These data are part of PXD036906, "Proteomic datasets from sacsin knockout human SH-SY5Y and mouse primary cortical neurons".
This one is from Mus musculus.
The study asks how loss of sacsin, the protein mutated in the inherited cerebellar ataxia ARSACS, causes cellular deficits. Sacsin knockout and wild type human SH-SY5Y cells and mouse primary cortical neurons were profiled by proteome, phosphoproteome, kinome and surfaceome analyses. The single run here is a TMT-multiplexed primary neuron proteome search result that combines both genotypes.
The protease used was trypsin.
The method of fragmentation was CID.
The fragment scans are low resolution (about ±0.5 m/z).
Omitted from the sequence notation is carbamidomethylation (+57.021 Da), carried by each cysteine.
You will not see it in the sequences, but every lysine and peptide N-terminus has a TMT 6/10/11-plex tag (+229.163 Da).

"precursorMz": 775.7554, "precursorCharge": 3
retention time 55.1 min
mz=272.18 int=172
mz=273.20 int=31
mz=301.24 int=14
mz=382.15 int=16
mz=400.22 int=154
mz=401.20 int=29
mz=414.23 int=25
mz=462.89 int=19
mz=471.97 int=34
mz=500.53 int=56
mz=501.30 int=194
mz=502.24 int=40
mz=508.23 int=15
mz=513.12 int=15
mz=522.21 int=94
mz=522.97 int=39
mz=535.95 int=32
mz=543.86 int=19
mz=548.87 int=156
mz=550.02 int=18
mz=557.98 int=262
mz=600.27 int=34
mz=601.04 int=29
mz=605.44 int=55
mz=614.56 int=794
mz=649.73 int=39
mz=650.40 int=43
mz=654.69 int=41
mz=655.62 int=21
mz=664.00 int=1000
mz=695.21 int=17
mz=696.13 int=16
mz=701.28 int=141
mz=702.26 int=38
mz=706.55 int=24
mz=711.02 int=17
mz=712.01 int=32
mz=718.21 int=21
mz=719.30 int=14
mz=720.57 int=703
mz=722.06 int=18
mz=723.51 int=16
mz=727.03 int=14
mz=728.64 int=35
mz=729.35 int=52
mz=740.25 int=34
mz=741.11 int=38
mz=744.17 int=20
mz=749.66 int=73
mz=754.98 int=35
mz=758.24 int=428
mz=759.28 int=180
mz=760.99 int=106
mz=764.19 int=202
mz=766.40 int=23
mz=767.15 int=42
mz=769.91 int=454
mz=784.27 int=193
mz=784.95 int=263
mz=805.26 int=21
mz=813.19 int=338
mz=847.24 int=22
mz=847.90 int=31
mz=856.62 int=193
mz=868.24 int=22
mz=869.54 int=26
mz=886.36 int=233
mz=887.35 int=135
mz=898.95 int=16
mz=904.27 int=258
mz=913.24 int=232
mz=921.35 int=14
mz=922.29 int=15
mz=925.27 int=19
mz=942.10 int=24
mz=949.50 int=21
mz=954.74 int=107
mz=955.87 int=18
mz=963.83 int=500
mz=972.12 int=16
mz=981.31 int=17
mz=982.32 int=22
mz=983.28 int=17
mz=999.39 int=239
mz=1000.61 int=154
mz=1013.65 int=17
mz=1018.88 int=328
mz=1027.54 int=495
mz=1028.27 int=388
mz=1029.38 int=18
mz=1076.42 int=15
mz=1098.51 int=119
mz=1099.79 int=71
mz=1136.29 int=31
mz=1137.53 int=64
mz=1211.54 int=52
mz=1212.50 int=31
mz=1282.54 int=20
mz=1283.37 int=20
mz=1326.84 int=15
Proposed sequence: SQCISHTALVLQGSLTQPR
Chance of being right: 0.99
Other contenders: none found
Mods: only the fixed ones; Monoisotopic mass: 2324.2474 Da; Error: -1.3 ppm; Intensity explained: 71%; Observed mass: 2324.244 Da
Peak identities:
ion	m/z
b10²⁺	664.00
b9²⁺ or y5	614.56
b11²⁺	720.57
b16²⁺	963.83
b17²⁺	1027.54
parent-H2O³⁺	769.91
y7	758.24
b13²⁺	813.19
b8²⁺	557.98
b15-H2O²⁺	904.27
y9	999.39
y8	886.36
b15²⁺	913.24
y4	501.30
b14²⁺	856.62
b12²⁺	784.27
y7 M+1	759.28
y2	272.18
y3	400.22
y6 or b4-NH3	701.28
y8 M+1	887.35
y10	1098.51
b16-H2O²⁺	954.74
y14²⁺	760.99
b7²⁺	522.21
y9²⁺	500.53
y4 M+1	502.24
y3 M+1	401.20
b5	805.26